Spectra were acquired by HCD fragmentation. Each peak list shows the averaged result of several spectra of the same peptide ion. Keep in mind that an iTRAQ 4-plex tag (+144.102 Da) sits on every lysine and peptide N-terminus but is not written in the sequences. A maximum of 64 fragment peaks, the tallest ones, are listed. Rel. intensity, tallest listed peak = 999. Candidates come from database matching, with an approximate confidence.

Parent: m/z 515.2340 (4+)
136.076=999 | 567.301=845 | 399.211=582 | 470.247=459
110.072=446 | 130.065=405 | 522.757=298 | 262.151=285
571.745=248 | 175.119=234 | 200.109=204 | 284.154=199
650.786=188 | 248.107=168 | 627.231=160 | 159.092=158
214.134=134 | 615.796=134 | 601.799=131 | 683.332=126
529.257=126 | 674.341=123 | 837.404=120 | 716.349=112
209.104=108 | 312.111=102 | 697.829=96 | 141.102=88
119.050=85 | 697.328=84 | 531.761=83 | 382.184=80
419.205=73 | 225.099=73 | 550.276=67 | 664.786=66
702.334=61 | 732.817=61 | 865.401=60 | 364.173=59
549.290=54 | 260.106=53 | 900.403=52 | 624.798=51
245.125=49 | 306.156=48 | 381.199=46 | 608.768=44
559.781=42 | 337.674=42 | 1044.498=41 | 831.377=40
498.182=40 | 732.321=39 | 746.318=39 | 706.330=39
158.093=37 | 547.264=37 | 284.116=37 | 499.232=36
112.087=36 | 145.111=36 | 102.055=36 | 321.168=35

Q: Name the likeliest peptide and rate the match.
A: S(+79.97)WEPFRDWYPAHSR 0.99

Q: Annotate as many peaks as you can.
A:
Y immonium: 136.076
y5+: 567.301
y3+: 399.211
y4+: 470.247
H immonium: 110.072
b7-H3PO4++: 522.757
y2+: 262.151
b7++: 571.745
y1+: 175.119
y3++: 200.109
y5++: 284.154
b3+: 627.231
W immonium: 159.092
b8-H3PO4++: 615.796
b3-H3PO4+: 529.257
y11++: 716.349
AH internal: 209.104
b1+: 312.111
b9-H3PO4++ M+1: 697.829
b9-H3PO4++: 697.328
y3-NH3+: 382.184
FRD internal: 419.205
HS internal: 225.099
y5-NH3+: 550.276
b8++: 664.786
PFRDW internal: 702.334
y13-NH3++: 865.401
y5-H2O+: 549.290
y2-NH3+: 245.125
y7+++: 306.156
y3-H2O+: 381.199
b7-H3PO4+: 1044.498
b9++: 746.318
y1-NH3+: 158.093
a1+: 284.116
R-NH3 immonium: 112.087
intact tag: 145.111
E immonium: 102.055

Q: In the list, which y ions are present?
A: y1, y2, y3, y4, y5, y7 and y11.

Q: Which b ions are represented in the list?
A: b1, b3, b7, b8 and b9.

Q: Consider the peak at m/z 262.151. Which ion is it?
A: m/z 262.151 represents y2+, namely the last 2 residues (SR), charge 1+.